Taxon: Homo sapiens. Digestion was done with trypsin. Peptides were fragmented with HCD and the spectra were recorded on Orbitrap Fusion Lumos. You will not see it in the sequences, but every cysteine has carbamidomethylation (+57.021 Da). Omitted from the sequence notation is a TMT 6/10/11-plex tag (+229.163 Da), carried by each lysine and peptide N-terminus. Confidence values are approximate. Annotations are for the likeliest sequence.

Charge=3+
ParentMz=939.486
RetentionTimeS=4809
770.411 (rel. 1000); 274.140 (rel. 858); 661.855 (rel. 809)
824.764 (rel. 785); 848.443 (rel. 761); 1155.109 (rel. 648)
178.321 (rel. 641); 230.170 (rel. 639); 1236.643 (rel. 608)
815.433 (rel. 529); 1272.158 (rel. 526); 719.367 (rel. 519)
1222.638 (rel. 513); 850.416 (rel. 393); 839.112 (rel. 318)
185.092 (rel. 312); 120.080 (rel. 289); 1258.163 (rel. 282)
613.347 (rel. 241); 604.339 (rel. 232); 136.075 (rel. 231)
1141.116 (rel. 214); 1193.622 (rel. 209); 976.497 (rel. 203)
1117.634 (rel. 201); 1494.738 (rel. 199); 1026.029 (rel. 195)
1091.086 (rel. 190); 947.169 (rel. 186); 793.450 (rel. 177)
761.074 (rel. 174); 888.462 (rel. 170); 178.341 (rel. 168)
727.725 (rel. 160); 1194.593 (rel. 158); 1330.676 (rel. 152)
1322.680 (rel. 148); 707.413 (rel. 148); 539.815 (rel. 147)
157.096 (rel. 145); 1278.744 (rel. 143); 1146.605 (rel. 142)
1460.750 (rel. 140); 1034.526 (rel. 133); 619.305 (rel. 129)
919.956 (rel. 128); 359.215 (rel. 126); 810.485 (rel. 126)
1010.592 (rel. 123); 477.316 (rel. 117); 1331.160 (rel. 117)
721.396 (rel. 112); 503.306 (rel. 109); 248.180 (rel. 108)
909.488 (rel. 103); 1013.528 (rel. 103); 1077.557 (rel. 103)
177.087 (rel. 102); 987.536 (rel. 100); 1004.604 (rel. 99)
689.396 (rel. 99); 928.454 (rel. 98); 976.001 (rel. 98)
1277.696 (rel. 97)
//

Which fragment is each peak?
120.08,imm F
136.08,imm Y
157.10,internal-PS-CO
177.09,y2
185.09,internal-PS
230.17,whole tag
274.14,y3
359.22,b1
539.82,b5²⁺
604.34,b6²⁺
661.86,b7²⁺
719.37,b8²⁺
848.44,y8
850.42,b10²⁺
919.96,b11-NH3²⁺
928.45,b11²⁺
976.00,b12-H2O²⁺
976.50,b12-NH3²⁺
1026.03,b13-NH3²⁺
1034.53,b13²⁺
1091.09,b14²⁺
1117.63,y10
1146.61,b15-NH3²⁺
1155.11,b15²⁺
1236.64,b16²⁺
1272.16,b17²⁺
1322.68,b7
1494.74,y13

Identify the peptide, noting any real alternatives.
EYQAKEN[Deamidated]DFDRLVLQYAPSA
Posterior probability: 99%

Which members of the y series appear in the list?
y2, y3, y8, y10 and y13.